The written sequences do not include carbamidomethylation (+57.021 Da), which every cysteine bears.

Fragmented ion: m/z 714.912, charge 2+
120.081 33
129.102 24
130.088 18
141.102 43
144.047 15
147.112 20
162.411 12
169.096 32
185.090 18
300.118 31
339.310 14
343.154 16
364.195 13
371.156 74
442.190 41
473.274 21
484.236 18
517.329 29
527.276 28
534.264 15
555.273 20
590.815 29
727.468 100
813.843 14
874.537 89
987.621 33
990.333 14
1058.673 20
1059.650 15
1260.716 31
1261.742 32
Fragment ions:
147.112	y1 +K
517.329	y5
727.468	y7 +PI
874.537	y8 +F
987.621	y9 +I
1058.673	y10 +A
1260.716	y12 +SD
169.096	b2 +AP
371.156	b4 +SD
442.190	b5 +A
555.273	b6 +I
129.102	y1-H2O
130.088	y1-NH3
141.102	a2
185.090	int PS
300.118	int PSD
484.236	int PSDAI
120.081	imm(F)
ID: APSDAIFPIGLTVK (0.99)
Monoisotopic mass: 1427.8024 Da
Matched intensity: 74%
Bonds covered: 7 of 13
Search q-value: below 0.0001
Neutral mass: 1427.809 Da
Stretches of unproven order: A1-P2, S3-D4, P8-I9, G10-V13

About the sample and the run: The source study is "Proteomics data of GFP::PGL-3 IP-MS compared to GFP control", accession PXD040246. organism=Caenorhabditis elegans. Recorded for this sample: material: embryos; treatment: heat stress (26 °C); extract: GFP-Trap immunoprecipitation. Protein digestion was performed with trypsin. Spectra from Orbitrap Exploris 480, fragmentation method HCD.